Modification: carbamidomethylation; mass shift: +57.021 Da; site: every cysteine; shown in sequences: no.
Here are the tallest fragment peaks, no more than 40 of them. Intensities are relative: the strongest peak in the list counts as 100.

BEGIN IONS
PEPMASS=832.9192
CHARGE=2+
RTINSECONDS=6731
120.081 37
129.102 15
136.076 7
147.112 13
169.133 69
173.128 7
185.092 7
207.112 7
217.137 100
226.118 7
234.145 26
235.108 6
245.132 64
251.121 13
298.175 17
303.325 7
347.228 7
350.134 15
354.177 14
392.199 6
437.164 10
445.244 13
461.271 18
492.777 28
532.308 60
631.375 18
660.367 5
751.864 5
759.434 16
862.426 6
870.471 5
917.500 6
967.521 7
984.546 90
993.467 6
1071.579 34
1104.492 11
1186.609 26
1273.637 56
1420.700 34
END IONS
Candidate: LMFSDSPQQVANLSK
P(correct): 99%
Other possibilities: none in contention
Modified residues: none; Molecular formula: C72H117N19O24S; Theoretical neutral mass: 1663.8240 Da; Precursor mass error: -0.1 ppm; Bond coverage: 12 of 14; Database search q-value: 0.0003; Measured neutral mass: 1663.824 Da
Annotation: {"imm(F)": 120.08, "y1-H2O": 129.10, "y1": 147.11, "int. SP": 185.09, "int. FS-CO": 207.11, "a2": 217.14, "int. PQ": 226.12, "y2": 234.15, "int. FS": 235.11, "b2": 245.13, "y3": 347.23, "int. FSD": 350.13, "int. PQQ": 354.18, "b3": 392.20, "int. FSDS": 437.16, "y4": 461.27, "y9++": 492.78, "y5": 532.31, "y6": 631.38, "y7": 759.43, "y8-NH3": 870.47, "y9-NH3": 967.52, "y9": 984.55, "y10": 1071.58, "y11": 1186.61, "y12": 1273.64, "y13": 1420.70}

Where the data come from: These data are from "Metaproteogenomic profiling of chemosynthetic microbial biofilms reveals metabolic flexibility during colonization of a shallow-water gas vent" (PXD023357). The sample: organism: microbial mat metagenome (Epsilon- and Gammaproteobacteria); material: filamentous microbial biofilm; setting: shallow-water marine gas vent, about 3 m depth; extract: total protein, Laemmli buffer and urea, in-gel trypsin digest; method: label-free nanoLC-MS/MS, C18, Q Exactive HF, data-dependent acquisition. Protease: trypsin.